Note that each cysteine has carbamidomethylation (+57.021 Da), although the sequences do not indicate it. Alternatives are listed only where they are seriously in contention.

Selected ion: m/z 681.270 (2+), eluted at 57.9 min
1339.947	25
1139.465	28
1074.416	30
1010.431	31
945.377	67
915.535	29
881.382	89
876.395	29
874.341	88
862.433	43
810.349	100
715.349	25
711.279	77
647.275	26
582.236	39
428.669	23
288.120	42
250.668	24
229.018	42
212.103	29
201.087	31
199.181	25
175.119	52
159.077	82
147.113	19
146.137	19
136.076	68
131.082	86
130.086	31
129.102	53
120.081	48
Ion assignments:
  175.12 y1
  582.24 y4
  711.28 y5
  874.34 y6
  945.38 y7
  1074.42 y8
  159.08 b2
  288.12 b3
  810.35 y6-CH4SO
  428.67 y6-H2O^2
  881.38 y7-CH4SO
  1139.47 y9-CH4SO
  131.08 a2
  201.09 internal AE
  136.08 Imm-Y
Candidates: {"SAEEAYEEMM(ox)R": "55%", "SAEEAYEEM(ox)MR": "45%"}
Protein: Protein bassoon (BSN, Q9UPA5)
Location: 1183-1193
Protein's organism: Homo sapiens
Measured neutral mass: 1360.525 Da

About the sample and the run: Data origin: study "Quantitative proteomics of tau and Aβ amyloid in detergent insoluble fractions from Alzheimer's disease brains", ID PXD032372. Sample origin: Homo sapiens. Sample details: material: frontal cortex; clinical group: Alzheimer's disease. The peptides result from digestion with trypsin. Data were collected with HCD fragmentation on Orbitrap Eclipse.